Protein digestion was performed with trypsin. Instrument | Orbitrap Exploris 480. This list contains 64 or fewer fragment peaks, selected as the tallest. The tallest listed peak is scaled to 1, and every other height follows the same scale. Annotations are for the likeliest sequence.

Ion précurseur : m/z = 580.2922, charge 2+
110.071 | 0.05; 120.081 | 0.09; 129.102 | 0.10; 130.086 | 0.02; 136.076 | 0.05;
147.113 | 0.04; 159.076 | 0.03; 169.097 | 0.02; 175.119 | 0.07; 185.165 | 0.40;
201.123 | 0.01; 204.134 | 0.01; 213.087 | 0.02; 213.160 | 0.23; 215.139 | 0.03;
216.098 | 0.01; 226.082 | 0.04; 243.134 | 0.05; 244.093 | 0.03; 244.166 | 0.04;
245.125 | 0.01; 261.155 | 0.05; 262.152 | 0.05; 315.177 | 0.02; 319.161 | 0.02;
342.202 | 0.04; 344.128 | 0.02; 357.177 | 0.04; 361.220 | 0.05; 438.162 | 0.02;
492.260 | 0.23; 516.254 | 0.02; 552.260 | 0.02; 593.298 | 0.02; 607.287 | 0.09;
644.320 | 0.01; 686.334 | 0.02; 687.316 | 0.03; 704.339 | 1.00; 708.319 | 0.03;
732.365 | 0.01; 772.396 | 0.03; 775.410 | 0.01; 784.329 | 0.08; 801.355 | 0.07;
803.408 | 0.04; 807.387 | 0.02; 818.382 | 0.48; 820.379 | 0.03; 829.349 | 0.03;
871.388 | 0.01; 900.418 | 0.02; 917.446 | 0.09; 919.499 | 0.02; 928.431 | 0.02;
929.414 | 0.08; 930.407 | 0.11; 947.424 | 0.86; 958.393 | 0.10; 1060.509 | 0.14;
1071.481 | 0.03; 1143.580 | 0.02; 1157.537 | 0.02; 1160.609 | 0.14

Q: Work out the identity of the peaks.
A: 175.119 y1, 262.152 y2, 361.220 y3, 492.260 y4, 607.287 y5, 704.339 y6, 818.382 y7, 947.424 y8, 1060.509 y9, 213.160 b2, 342.202 b3, 245.125 y2-NH3, 686.334 y6-H2O, 687.316 y6-NH3, 801.355 y7-NH3, 929.414 y8-H2O, 930.407 y8-NH3, 185.165 a2, 213.087 int. PD, 215.139 int. LE-CO, 216.098 int. EN-CO, 226.082 int. EN-H2O, 243.134 int. LE, 244.093 int. EN, 344.128 int. PDM, 357.177 int. LEN

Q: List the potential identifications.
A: {"VLENPDMVSR": 0.99}

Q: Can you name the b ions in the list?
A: b2 and b3.

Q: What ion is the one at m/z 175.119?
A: The peak at m/z 175.119 is y1: the last residue (R), charge 1+.

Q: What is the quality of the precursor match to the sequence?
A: The calculated m/z is 580.2924, so the error is -0.4 ppm.